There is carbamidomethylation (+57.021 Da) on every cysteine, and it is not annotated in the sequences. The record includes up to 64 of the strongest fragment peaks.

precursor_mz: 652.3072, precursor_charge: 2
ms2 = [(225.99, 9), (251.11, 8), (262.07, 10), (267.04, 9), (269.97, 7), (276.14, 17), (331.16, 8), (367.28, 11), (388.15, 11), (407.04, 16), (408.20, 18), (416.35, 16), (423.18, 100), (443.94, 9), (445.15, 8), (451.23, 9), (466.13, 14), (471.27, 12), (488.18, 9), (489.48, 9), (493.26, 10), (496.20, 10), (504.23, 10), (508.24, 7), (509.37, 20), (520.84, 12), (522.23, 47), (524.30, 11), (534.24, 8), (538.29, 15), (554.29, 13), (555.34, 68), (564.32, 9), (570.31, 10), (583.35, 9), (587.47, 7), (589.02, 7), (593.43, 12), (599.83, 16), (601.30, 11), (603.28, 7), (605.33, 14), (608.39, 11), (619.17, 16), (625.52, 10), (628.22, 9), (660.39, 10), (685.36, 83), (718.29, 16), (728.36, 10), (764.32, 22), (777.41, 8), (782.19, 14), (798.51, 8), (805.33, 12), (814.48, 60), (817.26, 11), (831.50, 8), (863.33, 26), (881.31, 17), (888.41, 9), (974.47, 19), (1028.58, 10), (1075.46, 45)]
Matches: {"LDTCEYVFTR": 0.99}
Calculated mass: 1302.5914 Da
Precursor mass error: +6.4 ppm
Backbone bonds with an ion: 7 of 9
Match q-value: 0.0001
Protein match: Acetyl-CoA dehydrogenase C-terminal like family protein (CGC20_12825, A0A3Q8IIB9)
Protein positions: 592-601
Taxon: Leishmania donovani
Fragment assignments: y2 = 276.14, y3 = 423.18, y4-H2O = 504.23, y4 = 522.23, y8(2+) = 538.29, b5 = 619.17, y5 = 685.36, b6-H2O = 764.32, b6 = 782.19, y6 = 814.48, b7-H2O = 863.33, b7 = 881.31, y7 = 974.47, y8 = 1075.46

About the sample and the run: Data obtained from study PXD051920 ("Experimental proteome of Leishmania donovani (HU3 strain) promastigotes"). Sample: Leishmania donovani. Digestion protease: trypsin. Spectra were acquired on LTQ Orbitrap Velos. Low-resolution MS/MS; allow 0.5 m/z on fragment masses.